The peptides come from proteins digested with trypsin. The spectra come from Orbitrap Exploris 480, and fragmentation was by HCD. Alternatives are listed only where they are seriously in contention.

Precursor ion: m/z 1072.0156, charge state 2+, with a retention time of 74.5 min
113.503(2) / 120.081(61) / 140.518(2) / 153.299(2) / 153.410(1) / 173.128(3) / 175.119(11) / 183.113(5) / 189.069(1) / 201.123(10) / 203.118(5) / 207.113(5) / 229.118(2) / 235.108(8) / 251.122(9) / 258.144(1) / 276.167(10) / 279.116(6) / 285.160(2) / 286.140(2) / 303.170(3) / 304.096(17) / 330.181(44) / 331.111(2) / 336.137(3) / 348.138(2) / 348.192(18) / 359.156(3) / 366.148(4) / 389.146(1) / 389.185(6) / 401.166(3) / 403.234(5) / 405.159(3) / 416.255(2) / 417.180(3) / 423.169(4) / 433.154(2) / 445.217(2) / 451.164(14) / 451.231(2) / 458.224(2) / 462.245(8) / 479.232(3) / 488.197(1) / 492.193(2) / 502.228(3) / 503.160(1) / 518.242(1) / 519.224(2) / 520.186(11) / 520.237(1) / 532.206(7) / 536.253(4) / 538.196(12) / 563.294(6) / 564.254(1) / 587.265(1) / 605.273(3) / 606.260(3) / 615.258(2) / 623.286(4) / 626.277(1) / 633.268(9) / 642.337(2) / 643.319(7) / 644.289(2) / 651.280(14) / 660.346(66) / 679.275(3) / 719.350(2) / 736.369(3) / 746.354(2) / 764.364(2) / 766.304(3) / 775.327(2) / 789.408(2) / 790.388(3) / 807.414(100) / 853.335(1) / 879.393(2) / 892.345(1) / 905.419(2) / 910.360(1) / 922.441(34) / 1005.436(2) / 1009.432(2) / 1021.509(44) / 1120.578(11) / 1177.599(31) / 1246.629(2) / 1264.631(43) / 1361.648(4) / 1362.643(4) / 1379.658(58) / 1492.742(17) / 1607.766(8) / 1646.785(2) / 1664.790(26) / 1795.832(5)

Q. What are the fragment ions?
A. 120.08 (F immonium), 173.13 (a(2)), 175.12 (y(1)), 183.11 (b(2)-H2O), 189.07 (int. MG), 201.12 (b(2)), 207.11 (int. SF-CO), 229.12 (int. DI), 235.11 (int. SF), 251.12 (int. FM-CO), 276.17 (y(2)), 279.12 (int. FM), 286.14 (int. GDI), 304.10 (int. MGD), 330.18 (b(3)-H2O), 336.14 (int. FMG), 348.14 (int. SFM-H2O), 348.19 (b(3)), 359.16 (int. DSGV), 366.15 (int. SFM), 389.19 (int. TWT), 401.17 (int. GDID), 417.18 (int. MGDI), 423.17 (int. SFMG), 445.22 (y(3)-NH3), 451.16 (int. FMGD), 462.25 (y(3)), 479.23 (b(4)), 518.24 (b(5)-H2O), 536.25 (b(5)), 563.29 (y(4)), 623.29 (a(6)), 633.27 (b(6)-H2O), 642.34 (y(5)-H2O), 643.32 (y(5)-NH3), 651.28 (b(6)), 660.35 (y(5)), 736.37 (a(7)), 746.35 (b(7)-H2O), 764.36 (b(7)), 789.41 (y(6)-H2O), 790.39 (y(6)-NH3), 807.41 (y(6)), 879.39 (b(8)), 905.42 (y(7)-NH3), 922.44 (y(7)), 1005.44 (b(10)-H2O), 1021.51 (y(8)), 1120.58 (y(9)), 1177.60 (y(10)), 1246.63 (y(11)-H2O), 1264.63 (y(11)), 1361.65 (y(12)-H2O), 1362.64 (y(12)-NH3), 1379.66 (y(12)), 1492.74 (y(13)), 1607.77 (y(14)), 1646.79 (y(15)-H2O), 1664.79 (y(15)), 1795.83 (y(16))

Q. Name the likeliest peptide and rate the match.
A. ISFMGDIDSGVVDFPTWTR
Confidence: firm, 99%
Could also be: none

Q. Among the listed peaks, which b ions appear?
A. b2, b3, b4, b5, b6, b7 and b8.

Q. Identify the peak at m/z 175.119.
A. What appears at m/z 175.119 is y(1), namely the last residue (R), charge 1+.

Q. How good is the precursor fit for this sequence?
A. Using the theoretical m/z of 1072.0119, one obtains an error of +3.5 ppm.